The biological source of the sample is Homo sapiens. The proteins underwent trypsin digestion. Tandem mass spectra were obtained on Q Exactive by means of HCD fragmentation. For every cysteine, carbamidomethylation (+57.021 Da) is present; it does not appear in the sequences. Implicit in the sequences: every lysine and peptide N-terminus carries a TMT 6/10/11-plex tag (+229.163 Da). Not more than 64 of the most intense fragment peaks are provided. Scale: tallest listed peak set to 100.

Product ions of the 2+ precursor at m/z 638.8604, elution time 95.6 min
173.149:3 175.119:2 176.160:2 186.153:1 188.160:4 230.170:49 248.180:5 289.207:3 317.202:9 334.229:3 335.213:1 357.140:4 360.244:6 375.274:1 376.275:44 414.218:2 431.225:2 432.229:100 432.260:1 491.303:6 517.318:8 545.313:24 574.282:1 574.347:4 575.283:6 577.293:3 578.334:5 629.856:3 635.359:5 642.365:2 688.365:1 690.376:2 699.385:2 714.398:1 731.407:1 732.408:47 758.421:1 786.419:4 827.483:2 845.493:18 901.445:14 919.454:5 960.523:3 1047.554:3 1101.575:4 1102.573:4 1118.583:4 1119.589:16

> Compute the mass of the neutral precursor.
First m/z − 1.00728, then × 2: 1275.706 Da.

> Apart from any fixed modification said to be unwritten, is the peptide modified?
The answer is no.

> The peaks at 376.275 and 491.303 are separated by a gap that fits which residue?
The observed gap, 115.028, agrees with the residue mass of aspartate (D), 115.027.

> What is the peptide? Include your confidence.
{"SDLPGSDK": "99%"}

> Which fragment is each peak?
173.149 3 n/a
175.119 2 n/a
176.160 2 n/a
186.153 1 n/a
188.160 4 n/a
230.170 49 tag ion
248.180 5 n/a
289.207 3 a1+
317.202 9 b1+
334.229 3 n/a
335.213 1 n/a
357.140 4 internal PGSD
360.244 6 n/a
375.274 1 n/a
376.275 44 y1+
414.218 2 b2-H2O+
431.225 2 n/a
432.229 100 b2+
432.260 1 n/a
491.303 6 y2+
517.318 8 a3+
545.313 24 b3+
574.282 1 n/a
574.347 4 n/a
575.283 6 n/a
577.293 3 n/a
578.334 5 y3+
629.856 3 parent-H2O++
635.359 5 y4+
642.365 2 b4+
688.365 1 n/a
690.376 2 n/a
699.385 2 b5+
714.398 1 y5-H2O+
731.407 1 n/a
732.408 47 y5+
758.421 1 a6+
786.419 4 b6+
827.483 2 y6-H2O+
845.493 18 y6+
901.445 14 b7+
919.454 5 n/a
960.523 3 y7+
1047.554 3 n/a
1101.575 4 n/a
1102.573 4 n/a
1118.583 4 n/a
1119.589 16 n/a